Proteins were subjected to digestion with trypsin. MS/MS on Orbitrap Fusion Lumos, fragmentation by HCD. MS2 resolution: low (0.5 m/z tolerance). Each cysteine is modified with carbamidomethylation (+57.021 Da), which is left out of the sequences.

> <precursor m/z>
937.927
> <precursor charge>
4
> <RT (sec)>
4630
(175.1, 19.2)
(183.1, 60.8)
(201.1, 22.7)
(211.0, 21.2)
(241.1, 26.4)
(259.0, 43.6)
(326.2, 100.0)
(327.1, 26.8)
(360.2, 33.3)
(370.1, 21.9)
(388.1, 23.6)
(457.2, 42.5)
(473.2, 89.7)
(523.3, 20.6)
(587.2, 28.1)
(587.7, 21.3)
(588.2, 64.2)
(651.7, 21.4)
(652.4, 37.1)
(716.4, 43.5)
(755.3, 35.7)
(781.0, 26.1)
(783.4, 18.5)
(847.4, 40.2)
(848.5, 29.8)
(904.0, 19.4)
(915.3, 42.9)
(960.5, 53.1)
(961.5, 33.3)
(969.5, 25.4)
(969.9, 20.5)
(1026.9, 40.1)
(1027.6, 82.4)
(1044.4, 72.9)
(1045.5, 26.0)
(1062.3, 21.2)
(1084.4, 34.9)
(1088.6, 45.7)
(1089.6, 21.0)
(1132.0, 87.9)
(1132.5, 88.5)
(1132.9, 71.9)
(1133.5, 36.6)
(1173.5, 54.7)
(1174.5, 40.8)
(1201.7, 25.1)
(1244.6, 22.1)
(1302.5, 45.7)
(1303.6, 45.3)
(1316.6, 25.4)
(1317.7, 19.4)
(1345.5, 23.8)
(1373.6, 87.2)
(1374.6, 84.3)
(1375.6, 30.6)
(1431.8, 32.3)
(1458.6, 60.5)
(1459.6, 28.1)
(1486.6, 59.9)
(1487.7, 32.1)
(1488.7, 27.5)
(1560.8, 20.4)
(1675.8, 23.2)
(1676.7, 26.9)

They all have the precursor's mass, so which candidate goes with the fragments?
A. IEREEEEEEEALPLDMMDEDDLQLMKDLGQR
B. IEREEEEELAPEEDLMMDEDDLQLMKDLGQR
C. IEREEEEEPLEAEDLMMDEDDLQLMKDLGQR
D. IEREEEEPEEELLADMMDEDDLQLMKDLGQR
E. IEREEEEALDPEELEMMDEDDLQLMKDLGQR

Answer A: IEREEEEEEEALPLDMMDEDDLQLMKDLGQR. Per candidate, the matched b and y ions number 28 for A, 18 for B, 18 for C, 20 for D and 17 for E.

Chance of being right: 0.99
Peak labels: [(175.1, "y1+"), (360.2, "y3+"), (473.2, "y4+"), (587.2, "b9++"), (588.2, "y5+"), (651.7, "b10++"), (716.4, "y6+"), (755.3, "y19+++"), (781.0, "y13++"), (783.4, "b13-H2O++"), (847.4, "y7+"), (904.0, "y15++"), (915.3, "b7+"), (960.5, "y8+"), (961.5, "y8+ iso1"), (969.5, "y16++"), (1026.9, "y17++"), (1044.4, "b8+"), (1045.5, "b8+ iso1"), (1088.6, "y9+"), (1089.6, "y9+ iso1"), (1132.5, "y19++"), (1173.5, "b9+"), (1174.5, "b9+ iso1"), (1201.7, "y10+"), (1302.5, "b10+"), (1303.6, "b10+ iso1"), (1316.6, "y11+"), (1317.7, "y11+ iso1"), (1345.5, "a11+"), (1373.6, "b11+"), (1374.6, "b11+ iso1"), (1431.8, "y12+"), (1486.6, "b12+"), (1487.7, "b12+ iso1"), (1560.8, "y13+"), (1675.8, "y14+"), (1676.7, "y14+ iso1")]